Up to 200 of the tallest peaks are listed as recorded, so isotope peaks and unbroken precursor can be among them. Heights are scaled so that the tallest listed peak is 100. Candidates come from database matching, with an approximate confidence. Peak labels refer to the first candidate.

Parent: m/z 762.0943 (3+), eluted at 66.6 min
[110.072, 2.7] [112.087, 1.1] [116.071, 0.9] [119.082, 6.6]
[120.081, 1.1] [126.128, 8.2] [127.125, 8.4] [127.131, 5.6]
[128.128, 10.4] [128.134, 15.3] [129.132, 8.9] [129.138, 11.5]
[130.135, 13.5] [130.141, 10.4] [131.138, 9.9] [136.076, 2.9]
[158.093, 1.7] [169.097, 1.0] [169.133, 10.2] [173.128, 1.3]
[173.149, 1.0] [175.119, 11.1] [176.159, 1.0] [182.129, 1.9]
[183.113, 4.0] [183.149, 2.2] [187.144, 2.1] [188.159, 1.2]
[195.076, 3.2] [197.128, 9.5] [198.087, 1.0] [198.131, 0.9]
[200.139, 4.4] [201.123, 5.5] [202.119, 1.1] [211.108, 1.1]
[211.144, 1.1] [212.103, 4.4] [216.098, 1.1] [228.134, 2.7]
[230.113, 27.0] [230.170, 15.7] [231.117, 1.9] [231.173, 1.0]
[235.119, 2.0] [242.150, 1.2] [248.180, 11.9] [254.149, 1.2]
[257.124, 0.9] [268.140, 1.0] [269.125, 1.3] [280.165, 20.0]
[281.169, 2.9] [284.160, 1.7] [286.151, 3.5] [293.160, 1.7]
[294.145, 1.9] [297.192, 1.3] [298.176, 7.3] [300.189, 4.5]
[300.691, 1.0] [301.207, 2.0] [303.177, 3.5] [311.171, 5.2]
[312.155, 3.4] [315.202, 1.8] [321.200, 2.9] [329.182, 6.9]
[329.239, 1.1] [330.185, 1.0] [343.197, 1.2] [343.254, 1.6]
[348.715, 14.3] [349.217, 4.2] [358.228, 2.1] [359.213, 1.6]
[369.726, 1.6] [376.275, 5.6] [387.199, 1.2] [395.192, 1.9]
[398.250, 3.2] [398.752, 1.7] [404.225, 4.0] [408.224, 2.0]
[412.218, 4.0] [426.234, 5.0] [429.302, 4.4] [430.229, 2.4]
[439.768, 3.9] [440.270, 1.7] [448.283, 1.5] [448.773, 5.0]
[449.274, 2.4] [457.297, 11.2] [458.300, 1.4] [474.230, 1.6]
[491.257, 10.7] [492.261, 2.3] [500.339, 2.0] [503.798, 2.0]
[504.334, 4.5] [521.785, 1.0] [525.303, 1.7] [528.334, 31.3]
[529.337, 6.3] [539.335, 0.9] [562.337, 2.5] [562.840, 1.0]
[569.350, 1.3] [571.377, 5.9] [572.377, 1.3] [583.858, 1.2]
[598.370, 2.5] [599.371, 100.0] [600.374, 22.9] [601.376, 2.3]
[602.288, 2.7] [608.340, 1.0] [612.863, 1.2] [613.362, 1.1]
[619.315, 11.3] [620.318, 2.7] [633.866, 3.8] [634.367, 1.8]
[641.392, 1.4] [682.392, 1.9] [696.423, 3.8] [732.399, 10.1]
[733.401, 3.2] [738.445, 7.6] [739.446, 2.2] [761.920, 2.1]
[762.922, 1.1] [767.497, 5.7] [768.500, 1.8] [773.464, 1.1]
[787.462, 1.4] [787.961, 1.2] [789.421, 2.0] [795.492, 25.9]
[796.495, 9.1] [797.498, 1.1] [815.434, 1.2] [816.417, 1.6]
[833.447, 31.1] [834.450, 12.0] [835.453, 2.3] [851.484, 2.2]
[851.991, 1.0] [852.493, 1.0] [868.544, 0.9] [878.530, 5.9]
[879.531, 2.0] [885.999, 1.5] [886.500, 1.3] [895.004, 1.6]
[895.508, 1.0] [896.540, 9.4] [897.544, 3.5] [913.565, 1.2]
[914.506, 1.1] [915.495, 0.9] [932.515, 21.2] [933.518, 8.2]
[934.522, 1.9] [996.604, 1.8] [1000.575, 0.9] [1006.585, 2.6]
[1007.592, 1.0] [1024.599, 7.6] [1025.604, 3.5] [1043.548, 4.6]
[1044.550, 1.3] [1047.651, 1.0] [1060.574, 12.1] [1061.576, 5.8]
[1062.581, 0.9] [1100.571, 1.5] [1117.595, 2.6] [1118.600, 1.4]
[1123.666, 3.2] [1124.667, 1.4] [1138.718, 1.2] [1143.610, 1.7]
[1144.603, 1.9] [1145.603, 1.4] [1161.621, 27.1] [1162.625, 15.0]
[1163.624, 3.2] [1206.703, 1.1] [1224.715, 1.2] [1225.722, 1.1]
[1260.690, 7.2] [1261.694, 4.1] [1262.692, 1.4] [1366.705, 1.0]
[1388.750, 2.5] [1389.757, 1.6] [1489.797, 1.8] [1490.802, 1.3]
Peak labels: 175.119 is y1 +R | 303.177 is y2 +Q | 404.225 is y3 +T | 491.257 is y4 +S | 619.315 is y5 +Q | 732.399 is y6 +L | 833.447 is y7 +T | 932.515 is y8 +V | 1060.574 is y9 +Q | 1161.621 is y10 +T | 1260.690 is y11 +V | 1388.750 is y12 +Q | 1489.797 is y13 +T | 914.506 is y17++ | 301.207 is b1 +[TMT6plex]-A | 358.228 is b2 +G | 457.297 is b3 +V | 528.334 is b4 +A | 599.371 is b5 +A | 696.423 is b6 +P | 795.492 is b7 +V | 896.540 is b8 +T | 1024.599 is b9 +Q | 1123.666 is b10 +V | 1224.715 is b11 +T | 158.093 is y1-NH3 | 286.151 is y2-NH3 | 387.199 is y3-NH3 | 474.230 is y4-NH3 | 602.288 is y5-NH3 | 815.434 is y7-H2O | 816.417 is y7-NH3 | 408.224 is y7-H2O++ | 915.495 is y8-NH3 | 1043.548 is y9-NH3 | 521.785 is y9-H2O++ | 1143.610 is y10-H2O | 1144.603 is y10-NH3 | 878.530 is b8-H2O | 1006.585 is b9-H2O | 1206.703 is b11-H2O | 429.302 is a3 | 500.339 is a4 | 571.377 is a5 | 767.497 is a7 | 868.544 is a8 | 996.604 is a9 | 169.097 is internal AP | 169.133 is internal PV-CO | 173.128 is internal VT-CO | 183.113 is internal VT-H2O | 197.128 is internal PV | 198.087 is internal QS-H2O | 200.139 is internal QV-CO | 201.123 is internal VT | 202.119 is internal TQ-CO | 212.103 is internal TQ-H2O | 216.098 is internal QS | 228.134 is internal QV | 230.113 is internal TQ | 242.150 is internal LQ | 280.165 is internal PVT-H2O | 298.176 is internal PVT | 311.171 is internal VTQ-H2O | 329.182 is internal VTQ | 343.197 is internal TLQ | 426.234 is internal PVTQ | 430.229 is internal TQVT | 525.303 is internal PVTQV | 112.087 is immonium R-NH3 | 230.170 is intact tag | 126.128 is reporter | 127.125 is reporter | 127.131 is reporter | 128.128 is reporter | 128.134 is reporter | 129.132 is reporter | 129.138 is reporter | 130.135 is reporter | 130.141 is reporter | 131.138 is reporter | 198.131 is internal PV M+1 | 231.117 is internal TQ M+1 | 231.173 is intact tag M+1 | 281.169 is internal PVT-H2O M+1 | 330.185 is internal VTQ M+1 | 458.300 is b3 M+1 | 492.261 is y4 M+1 | 529.337 is b4 M+1 | 572.377 is a5 M+1 | 600.374 is b5 M+1 | 601.376 is b5 M+2 | 620.318 is y5 M+1 | 733.401 is y6 M+1 | 768.500 is a7 M+1 | 796.495 is b7 M+1 | 797.498 is b7 M+2 | 834.450 is y7 M+1 | 835.453 is y7 M+2 | 879.531 is b8-H2O M+1 | 897.544 is b8 M+1 | 933.518 is y8 M+1 | 934.522 is y8 M+2 | 1007.592 is b9-H2O M+1 | 1025.604 is b9 M+1 | 1044.550 is y9-NH3 M+1 | 1061.576 is y9 M+1 | 1062.581 is y9 M+2 | 1124.667 is b10 M+1 | 1145.603 is y10-NH3 M+1 | 1162.625 is y10 M+1 | 1163.624 is y10 M+2 | 1225.722 is b11 M+1 | 1261.694 is y11 M+1 | 1262.692 is y11 M+2 | 1389.757 is y12 M+1 | 1490.802 is y13 M+1
Likeliest peptide: [TMT6plex]-AGVAAPVTQVTQVTLQSTQR
ID confidence: 99%
Elemental formula: C95[13C]4H171N28[15N]O32
Calculated monoisotopic mass: 2283.2749 Da
Precursor error: -6.1 ppm
Share of listed intensity explained: 81%
Bonds covered: 19 of 19
Protein: Plectin (PLEC, A0A9L0RSR0)
Residues: 724-743
Organism: Equus caballus
Measured neutral mass: 2283.261 Da
Order taken from the database: none

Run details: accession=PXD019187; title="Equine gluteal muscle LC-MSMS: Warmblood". The sample derives from Equus caballus. Conditions of this sample: strain: Warmblood; material: gluteus medius muscle; mixed groups: myofibrillar myopathy and control horses in one TMT10 set; extract: RIPA buffer protein extract, tryptic peptides. The digestion used trypsin. Acquisition instrument: Q Exactive HF.